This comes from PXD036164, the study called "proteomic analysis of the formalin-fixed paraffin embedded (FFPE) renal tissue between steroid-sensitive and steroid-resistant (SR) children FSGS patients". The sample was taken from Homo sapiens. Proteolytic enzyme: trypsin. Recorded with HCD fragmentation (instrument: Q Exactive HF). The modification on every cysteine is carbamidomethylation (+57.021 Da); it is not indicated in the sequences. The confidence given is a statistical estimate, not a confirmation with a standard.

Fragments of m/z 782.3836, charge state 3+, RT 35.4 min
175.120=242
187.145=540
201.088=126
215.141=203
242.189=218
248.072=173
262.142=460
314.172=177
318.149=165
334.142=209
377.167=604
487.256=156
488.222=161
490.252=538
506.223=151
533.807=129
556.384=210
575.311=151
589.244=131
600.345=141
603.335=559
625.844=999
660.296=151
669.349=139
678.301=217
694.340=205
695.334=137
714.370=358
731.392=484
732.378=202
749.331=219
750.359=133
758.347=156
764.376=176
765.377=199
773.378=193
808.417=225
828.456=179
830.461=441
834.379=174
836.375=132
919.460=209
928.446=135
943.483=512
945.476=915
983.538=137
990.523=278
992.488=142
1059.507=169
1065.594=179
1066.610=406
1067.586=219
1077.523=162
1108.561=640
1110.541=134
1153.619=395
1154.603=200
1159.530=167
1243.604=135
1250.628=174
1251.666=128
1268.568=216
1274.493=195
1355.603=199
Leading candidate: IKPGYMGTAASCYDVQIIDDK (confidence 99%)
Precursor error: +9.0 ppm; Matched intensity: 44%; Backbone bonds with an ion: 12 of 20; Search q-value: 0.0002; Protein: Acyl-coenzyme A synthetase ACSM2A, mitochondrial (ACSM2A, Q08AH3); Protein positions: 378-398; Taxon: Homo sapiens
Assignments:
m/z 945.476: y8
m/z 1108.561: y9
m/z 377.167: y3
m/z 603.335: y5
m/z 490.252: y4
m/z 731.392: y6
m/z 262.142: y2
m/z 830.461: y7
m/z 714.370: y6-NH3
m/z 990.523: b10
m/z 749.331: b14-H2O^2+
m/z 242.189: b2
m/z 678.301: y11^2+
m/z 1268.568: y10
m/z 919.460: b9
m/z 1355.603: y11
m/z 248.072: int. SC
m/z 1077.523: b11
m/z 758.347: b14^2+
m/z 506.223: int. YDVQ
m/z 928.446: b17^2+